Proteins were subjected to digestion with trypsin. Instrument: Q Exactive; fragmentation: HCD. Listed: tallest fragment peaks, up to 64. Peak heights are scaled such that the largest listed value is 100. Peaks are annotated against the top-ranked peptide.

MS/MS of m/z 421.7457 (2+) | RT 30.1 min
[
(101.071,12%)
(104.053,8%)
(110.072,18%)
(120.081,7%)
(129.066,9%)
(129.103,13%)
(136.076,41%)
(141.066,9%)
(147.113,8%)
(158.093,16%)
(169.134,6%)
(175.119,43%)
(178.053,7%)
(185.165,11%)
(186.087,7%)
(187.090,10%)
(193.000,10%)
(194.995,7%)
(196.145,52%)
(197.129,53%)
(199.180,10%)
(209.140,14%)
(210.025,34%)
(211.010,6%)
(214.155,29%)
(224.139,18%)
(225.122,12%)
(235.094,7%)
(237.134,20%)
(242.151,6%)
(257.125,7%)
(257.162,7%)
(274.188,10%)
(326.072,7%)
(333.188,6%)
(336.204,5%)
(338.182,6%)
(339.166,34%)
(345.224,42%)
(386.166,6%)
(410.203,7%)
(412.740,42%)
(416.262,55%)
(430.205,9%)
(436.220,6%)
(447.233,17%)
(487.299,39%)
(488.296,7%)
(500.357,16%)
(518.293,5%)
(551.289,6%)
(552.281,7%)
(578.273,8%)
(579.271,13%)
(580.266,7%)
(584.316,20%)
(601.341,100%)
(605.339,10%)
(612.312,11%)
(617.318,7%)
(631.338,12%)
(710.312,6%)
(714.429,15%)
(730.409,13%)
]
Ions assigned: 101.07 a1 | 158.09 y1-NH3 | 175.12 y1 | 186.09 internal NA | 214.16 a2 | 224.14 b2-H2O | 225.12 b2-NH3 | 242.15 b2 | 257.13 internal NAA | 257.16 y2-NH3 | 274.19 y2 | 338.18 b3-H2O | 339.17 b3-NH3 | 345.22 y3 | 410.20 b4-NH3 | 412.74 prec-H2O 2+ | 416.26 y4 | 487.30 y5 | 551.29 b6-H2O | 552.28 b6-NH3 | 584.32 y6-NH3 | 601.34 y6 | 714.43 y7
Best candidate: QLNAAAVR
Confidence: 75%
Runners-up: QINAAAVR (confidence 25%)
Leucine and isoleucine cannot be told apart here.